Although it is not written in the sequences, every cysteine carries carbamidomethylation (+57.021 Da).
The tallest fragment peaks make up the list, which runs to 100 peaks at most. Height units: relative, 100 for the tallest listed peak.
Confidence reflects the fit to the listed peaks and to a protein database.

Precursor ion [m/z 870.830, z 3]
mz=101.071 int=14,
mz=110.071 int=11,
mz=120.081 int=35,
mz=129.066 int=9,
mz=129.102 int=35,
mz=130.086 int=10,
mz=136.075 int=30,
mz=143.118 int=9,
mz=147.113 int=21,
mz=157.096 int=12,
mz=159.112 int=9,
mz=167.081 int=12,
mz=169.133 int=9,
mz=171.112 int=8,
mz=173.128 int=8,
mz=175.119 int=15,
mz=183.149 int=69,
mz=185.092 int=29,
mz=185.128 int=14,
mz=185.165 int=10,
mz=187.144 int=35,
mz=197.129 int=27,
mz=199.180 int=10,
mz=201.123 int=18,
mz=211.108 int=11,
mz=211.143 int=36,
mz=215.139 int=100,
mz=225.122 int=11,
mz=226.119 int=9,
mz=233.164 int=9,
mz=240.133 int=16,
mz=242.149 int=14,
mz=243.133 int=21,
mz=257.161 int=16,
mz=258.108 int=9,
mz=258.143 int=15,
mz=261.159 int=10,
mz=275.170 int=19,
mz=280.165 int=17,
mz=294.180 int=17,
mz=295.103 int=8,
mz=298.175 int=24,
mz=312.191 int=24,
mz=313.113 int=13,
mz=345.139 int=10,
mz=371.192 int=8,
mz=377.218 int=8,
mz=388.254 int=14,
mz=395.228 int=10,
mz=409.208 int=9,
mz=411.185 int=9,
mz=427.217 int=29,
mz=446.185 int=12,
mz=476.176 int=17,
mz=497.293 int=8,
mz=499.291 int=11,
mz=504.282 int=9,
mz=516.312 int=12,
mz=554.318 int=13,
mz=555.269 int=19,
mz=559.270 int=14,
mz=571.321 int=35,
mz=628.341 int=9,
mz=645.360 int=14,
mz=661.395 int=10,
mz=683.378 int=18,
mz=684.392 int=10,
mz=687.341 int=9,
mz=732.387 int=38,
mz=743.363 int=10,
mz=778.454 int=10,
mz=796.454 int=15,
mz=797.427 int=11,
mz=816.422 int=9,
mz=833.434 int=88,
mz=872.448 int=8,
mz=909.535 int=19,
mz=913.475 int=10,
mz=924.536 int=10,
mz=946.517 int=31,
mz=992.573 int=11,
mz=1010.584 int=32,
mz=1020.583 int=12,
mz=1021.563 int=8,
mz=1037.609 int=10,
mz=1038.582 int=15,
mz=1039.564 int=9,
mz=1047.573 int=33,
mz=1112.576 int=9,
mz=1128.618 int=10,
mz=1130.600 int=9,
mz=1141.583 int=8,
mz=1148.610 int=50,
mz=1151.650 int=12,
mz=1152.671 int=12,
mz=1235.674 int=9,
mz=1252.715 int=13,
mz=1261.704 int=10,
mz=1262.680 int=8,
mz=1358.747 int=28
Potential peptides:
1. ELPSLEQKLLTPITTLTSEQIQK | firm, 99%
Mods: none | Molecular formula: C116H200N28O39 | Backbone bonds with an ion: 15 of 22 | Protein: Collagen alpha-3(VI) chain (COL6A3, P12111) | Position in protein: 1396-1418 | Species: Homo sapiens | Measured neutral mass: 2609.468 Da
Identified fragments:
- 101.071: imm(Q)
- 129.102: y1-H2O
- 130.086: y1-NH3
- 147.113: y1
- 215.139: a2
- 225.122: b2-H2O
- 243.133: b2
- 257.161: y2-H2O
- 258.143: y2-NH3
- 275.170: y2
- 280.165: internal LPS-H2O
- 298.175: internal LPS
- 312.191: a3
- 345.139: internal SEQ
- 371.192: internal LEQ
- 388.254: y3
- 409.208: b4-H2O
- 427.217: b4
- 446.185: internal TSEQ
- 499.291: y4-NH3
- 516.312: y4
- 645.360: y5
- 732.387: y6
- 833.434: y7
- 946.517: y8
- 1010.584: a9
- 1021.563: b9-NH3
- 1038.582: b9
- 1039.564: b19-NH3(2+)
- 1047.573: y9
- 1130.600: y10-H2O
- 1148.610: y10
- 1235.674: b11-NH3
- 1252.715: b11
- 1261.704: y11
- 1358.747: y12

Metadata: Sample source (organism): Homo sapiens. The sample: material: breast tumour tissue (FFPE) spiked with super-SILAC mix. Protease used: trypsin. Fragmented using HCD.